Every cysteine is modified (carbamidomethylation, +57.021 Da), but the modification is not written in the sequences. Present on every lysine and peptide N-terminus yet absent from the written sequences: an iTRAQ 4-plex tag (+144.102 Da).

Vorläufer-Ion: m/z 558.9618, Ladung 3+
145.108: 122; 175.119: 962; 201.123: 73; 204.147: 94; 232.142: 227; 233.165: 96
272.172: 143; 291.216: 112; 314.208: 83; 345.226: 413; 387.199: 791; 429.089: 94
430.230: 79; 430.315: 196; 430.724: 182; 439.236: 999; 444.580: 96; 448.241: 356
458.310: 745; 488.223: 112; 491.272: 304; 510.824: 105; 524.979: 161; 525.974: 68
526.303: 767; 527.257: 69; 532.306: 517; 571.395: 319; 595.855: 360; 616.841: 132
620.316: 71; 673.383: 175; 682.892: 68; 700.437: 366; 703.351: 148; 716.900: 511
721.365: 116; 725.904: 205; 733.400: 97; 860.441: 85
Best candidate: SLLLEPPRGT[+79.9663]PDR (near certain)
Modifications: phosphorylation on T10 | Theoretical neutral mass: 1673.8624 Da | Error: +0.7 ppm | Explained intensity: 64% | Cleavages seen: 7 of 12 | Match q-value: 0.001 | Protein match: Kelch-like protein 22 (KLHL22, Q53GT1) | Species: Homo sapiens | Observed mass: 1673.864 Da
Ions assigned:
| m/z | ion |
|---|---|
| 145.108 | cleaved tag |
| 175.119 | y1 |
| 204.147 | a1 |
| 232.142 | b1 |
| 345.226 | b2 |
| 387.199 | y3 |
| 430.315 | a3 |
| 439.236 | y8-H3PO4²⁺ |
| 458.310 | b3 |
| 488.223 | y8²⁺ |
| 526.303 | p-H3PO4³⁺ |
| 527.257 | y5-H3PO4 |
| 571.395 | b4 |
| 595.855 | b10-H3PO4²⁺ |
| 616.841 | y11-H3PO4²⁺ |
| 673.383 | y12-H3PO4²⁺ |
| 700.437 | b5 |

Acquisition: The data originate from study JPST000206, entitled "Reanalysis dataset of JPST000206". Source organism: Homo sapiens. Proteins were subjected to digestion with trypsin. The spectra were recorded on LTQ Orbitrap Velos.